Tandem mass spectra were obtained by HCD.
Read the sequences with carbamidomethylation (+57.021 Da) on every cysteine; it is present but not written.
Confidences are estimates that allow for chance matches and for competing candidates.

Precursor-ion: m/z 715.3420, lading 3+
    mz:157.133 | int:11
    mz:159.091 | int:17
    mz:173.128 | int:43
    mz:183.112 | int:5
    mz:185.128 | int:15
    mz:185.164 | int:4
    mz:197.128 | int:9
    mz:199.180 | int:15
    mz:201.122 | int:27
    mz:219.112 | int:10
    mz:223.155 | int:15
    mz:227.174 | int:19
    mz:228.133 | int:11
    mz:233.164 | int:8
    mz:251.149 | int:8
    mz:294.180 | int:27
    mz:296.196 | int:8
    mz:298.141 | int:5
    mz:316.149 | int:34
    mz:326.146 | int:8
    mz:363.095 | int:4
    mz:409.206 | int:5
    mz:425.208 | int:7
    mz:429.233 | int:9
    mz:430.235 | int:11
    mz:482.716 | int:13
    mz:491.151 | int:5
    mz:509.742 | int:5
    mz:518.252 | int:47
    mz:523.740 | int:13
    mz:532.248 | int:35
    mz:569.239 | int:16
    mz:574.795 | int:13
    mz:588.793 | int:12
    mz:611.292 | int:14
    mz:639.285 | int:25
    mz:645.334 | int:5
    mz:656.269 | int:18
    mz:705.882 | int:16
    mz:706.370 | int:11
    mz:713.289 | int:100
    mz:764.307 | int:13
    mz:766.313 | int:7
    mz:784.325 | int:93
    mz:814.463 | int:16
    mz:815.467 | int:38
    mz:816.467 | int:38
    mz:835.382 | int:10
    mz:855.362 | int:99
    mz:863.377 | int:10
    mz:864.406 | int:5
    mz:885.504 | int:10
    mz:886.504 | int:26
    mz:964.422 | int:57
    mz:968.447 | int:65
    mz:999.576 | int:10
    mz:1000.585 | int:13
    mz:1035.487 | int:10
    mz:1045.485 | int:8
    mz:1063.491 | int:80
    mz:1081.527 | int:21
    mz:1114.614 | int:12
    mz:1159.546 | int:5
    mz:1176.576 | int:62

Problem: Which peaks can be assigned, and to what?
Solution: int LA-CO (157.133), immonium W (159.091), a2 (173.128), b2-H2O (183.112), int LA (185.128), int LL-CO (199.180), b2 (201.122), int LL (227.174), y2 (294.180), b3-H2O (298.141), b3 (316.149), int PNN (326.146), int SCD (363.095), y3 (409.206), b8++ (482.716), b9-NH3++ (523.740), b9++ (532.248), y4 (569.239), b10++ (588.793), a5 (611.292), b5 (639.285), b11++ (645.334), y5 (656.269), y6 (713.289), y7-H2O (766.313), y7 (784.325), y8 (855.362), b8 (964.422), y9 (968.447), b9-H2O (1045.485), b9 (1063.491), y10 (1081.527), b10-NH3 (1159.546), b10 (1176.576)

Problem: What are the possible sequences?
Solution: {"SLDWHPNNVLLAAGSCDFK": "99%"}

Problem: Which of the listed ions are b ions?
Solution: b2, b3, b5, b8, b9, b10 and b11.

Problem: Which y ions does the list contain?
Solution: y2, y3, y4, y5, y6, y7, y8, y9 and y10.